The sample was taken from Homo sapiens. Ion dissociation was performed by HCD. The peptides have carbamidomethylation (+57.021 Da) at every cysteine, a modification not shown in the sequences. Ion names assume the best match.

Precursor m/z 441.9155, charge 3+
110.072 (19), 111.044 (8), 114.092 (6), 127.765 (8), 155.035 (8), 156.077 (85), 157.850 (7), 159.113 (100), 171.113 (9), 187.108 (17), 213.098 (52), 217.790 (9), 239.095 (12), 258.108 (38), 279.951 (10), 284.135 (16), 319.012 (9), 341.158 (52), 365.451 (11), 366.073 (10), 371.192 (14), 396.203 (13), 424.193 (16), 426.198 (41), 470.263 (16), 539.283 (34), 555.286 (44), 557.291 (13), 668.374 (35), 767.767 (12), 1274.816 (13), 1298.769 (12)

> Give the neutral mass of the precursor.
1322.725 Da = 3 × (m/z − 1.00728).

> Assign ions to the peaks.
110.072: immonium H, 156.077: y1, 159.113: a2, 171.113: internal VA, 187.108: b2, 213.098: y2, 258.108: internal AGE, 284.135: y3, 341.158: y4, 371.192: internal AGEI, 424.193: y5-H2O, 426.198: b5-H2O, 539.283: b6-H2O, 555.286: y6, 557.291: b6, 668.374: y7

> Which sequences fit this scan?
SVAGEIVLITGAGH, 99%

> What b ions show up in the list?
b2 and b6.

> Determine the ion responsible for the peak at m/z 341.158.
The ion at m/z 341.158 is y4, corresponding to the last 4 residues (GAGH), charge 1+.

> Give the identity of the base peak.
The identity of the m/z 159.113 peak is a2: the first 2 residues (SV), charge 1+, minus CO.